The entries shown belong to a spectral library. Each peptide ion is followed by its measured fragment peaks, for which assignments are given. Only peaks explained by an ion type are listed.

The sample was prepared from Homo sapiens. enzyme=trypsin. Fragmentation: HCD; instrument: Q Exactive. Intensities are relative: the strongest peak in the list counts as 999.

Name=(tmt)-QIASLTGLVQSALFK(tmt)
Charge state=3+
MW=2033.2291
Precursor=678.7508
120.081 ... 68 [imm. F]
143.118 ... 34 [internal GL-CO]
159.076 ... 35 [internal AS]
171.113 ... 20 [internal GL]
198.088 ... 96 [internal QS-H2O]
216.098 ... 66 [internal QS]
228.134 ... 89 [internal VQ]
230.170 ... 290 [whole tag]
269.125 ... 68 [internal QSA-H2O]
272.160 ... 44 [internal IAS]
287.135 ... 54 [internal QSA]
330.234 ... 33 [a(1)]
358.228 ... 169 [b(1)]
376.276 ... 719 [y(1)]
443.317 ... 40 [a(2)]
452.776 ... 55 [y(6)-H2O^2+]
471.312 ... 210 [b(2)]
498.305 ... 20 [y(12)^3+]
523.344 ... 939 [y(2)]
542.350 ... 308 [b(3)]
601.388 ... 20 [a(4)]
611.371 ... 153 [b(4)-H2O]
629.382 ... 473 [b(4)]
636.428 ... 465 [y(3)]
707.465 ... 246 [y(4)]
714.470 ... 63 [a(5)]
724.454 ... 115 [b(5)-H2O]
742.465 ... 239 [b(5)]
794.497 ... 368 [y(5)]
825.506 ... 46 [b(6)-H2O]
843.513 ... 205 [b(6)]
882.523 ... 195 [b(7)-H2O]
900.535 ... 999 [b(7)]
904.548 ... 63 [y(6)-H2O]
905.529 ... 82 [y(6)-NH3]
922.556 ... 168 [y(6)]
985.620 ... 116 [a(8)]
1013.619 ... 506 [b(8)]
1021.628 ... 31 [y(7)]
1112.686 ... 122 [b(9)]
END
Confidence in the match: firm

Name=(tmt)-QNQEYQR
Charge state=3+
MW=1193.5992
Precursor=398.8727
136.076 ... 702 [imm. Y]
157.108 ... 58 [y(1)-H2O]
158.093 ... 198 [y(1)-NH3]
175.119 ... 816 [y(1)]
230.170 ... 869 [whole tag]
285.167 ... 70 [y(2)-H2O]
286.151 ... 591 [y(2)-NH3]
292.130 ... 106 [internal YQ]
303.178 ... 676 [y(2)]
330.234 ... 342 [a(1)]
353.169 ... 77 [y(5)-H2O^2+]
358.229 ... 999 [b(1)]
444.276 ... 153 [a(2)]
449.214 ... 97 [y(3)-NH3]
455.245 ... 161 [b(2)-NH3]
466.241 ... 933 [y(3)]
472.272 ... 533 [b(2)]
572.336 ... 74 [a(3)]
577.273 ... 178 [y(4)-H2O]
583.303 ... 333 [b(3)-NH3]
595.284 ... 332 [y(4)]
600.330 ... 195 [b(3)]
706.318 ... 99 [y(5)-NH3]
END
Confidence in the match: firm

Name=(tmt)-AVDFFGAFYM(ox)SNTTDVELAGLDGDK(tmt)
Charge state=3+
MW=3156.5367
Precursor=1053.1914
120.081 ... 348 [imm. F]
136.076 ... 229 [imm. Y]
230.170 ... 578 [whole tag]
273.213 ... 48 [a(1)]
301.208 ... 205 [b(1)]
372.280 ... 45 [a(2)]
376.276 ... 950 [y(1)]
400.276 ... 150 [b(2)]
491.303 ... 42 [y(2)]
515.304 ... 747 [b(3)]
548.325 ... 989 [y(3)]
634.378 ... 45 [a(4)]
662.373 ... 506 [b(4)]
663.350 ... 360 [y(4)]
776.434 ... 169 [y(5)]
781.447 ... 111 [a(5)]
809.442 ... 375 [b(5)]
833.457 ... 686 [y(6)]
866.462 ... 580 [b(6)]
904.497 ... 592 [y(7)]
909.502 ... 197 [a(7)]
937.500 ... 999 [b(7)]
1017.579 ... 266 [y(8)]
1056.574 ... 154 [a(8)]
1084.568 ... 668 [b(8)]
1128.611 ... 83 [y(9)-H2O]
1146.624 ... 264 [y(9)]
1219.633 ... 42 [a(9)]
1245.686 ... 126 [y(10)]
1247.625 ... 233 [b(9)]
1360.719 ... 78 [y(11)]
END
Confidence in the match: good